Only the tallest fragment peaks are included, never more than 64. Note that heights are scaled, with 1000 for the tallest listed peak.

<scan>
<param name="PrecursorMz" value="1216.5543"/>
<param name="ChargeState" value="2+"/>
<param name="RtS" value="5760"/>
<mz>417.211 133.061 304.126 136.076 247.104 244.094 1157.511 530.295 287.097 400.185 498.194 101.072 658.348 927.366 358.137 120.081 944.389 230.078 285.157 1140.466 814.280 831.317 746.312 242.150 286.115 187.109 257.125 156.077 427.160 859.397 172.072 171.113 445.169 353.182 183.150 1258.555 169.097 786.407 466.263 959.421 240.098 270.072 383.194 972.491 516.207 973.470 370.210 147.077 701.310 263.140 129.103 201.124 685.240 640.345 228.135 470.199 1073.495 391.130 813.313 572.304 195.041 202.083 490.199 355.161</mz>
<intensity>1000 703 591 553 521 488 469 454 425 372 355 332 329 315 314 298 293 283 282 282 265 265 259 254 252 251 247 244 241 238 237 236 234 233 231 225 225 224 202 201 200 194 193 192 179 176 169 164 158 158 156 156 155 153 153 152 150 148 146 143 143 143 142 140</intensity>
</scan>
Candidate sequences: {"DQNSAGEEINVTC(+57.02)EVQQLLGNN": "high, 99%"}
Modifications: carbamidomethylation on C13
Molecular formula: C97H158N30O41S
Theoretical neutral mass: 2431.0921 Da
Precursor mass error: +0.8 ppm
Cleavages seen: 15 of 21
Protein match: ATP synthase subunit beta, chloroplastic (atpB, P06284)
Protein's organism: Marchantia polymorpha
Measured neutral mass: 2431.094 Da
Specificity: one end was not made by the enzyme
Stretches of unproven order: D1-Q2, G6-E8, N10-V11, C13-V15
Annotated peaks:
imm. Q: 101.072
y1: 133.061
internal LG: 171.113
internal GN: 172.072
internal VT: 201.124
internal NS: 202.083
internal IN: 228.135
y2-NH3: 230.078
internal QL: 242.150
b2: 244.094
y2: 247.104
internal QQ: 257.125
internal LGN: 285.157
y3-H2O: 286.115
y3-NH3: 287.097
y3: 304.126
b3: 358.137
internal QQL: 370.210
internal TC(+57.02)E: 391.130
y4-NH3: 400.185
y4: 417.211
b4-H2O: 427.160
b4: 445.169
internal VTC(+57.02)E: 490.199
b5-H2O: 498.194
b5: 516.207
y5: 530.295
y6: 658.348
b7-NH3: 685.240
y7: 786.407
b8-NH3: 814.280
b8: 831.317
b9-NH3: 927.366
b9: 944.389
b11: 1157.511
b12: 1258.555

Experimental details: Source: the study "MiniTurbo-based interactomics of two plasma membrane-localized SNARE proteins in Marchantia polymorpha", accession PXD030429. The sample originates from Marchantia polymorpha. The digestion used trypsin. Spectra were recorded on Q Exactive using HCD fragmentation.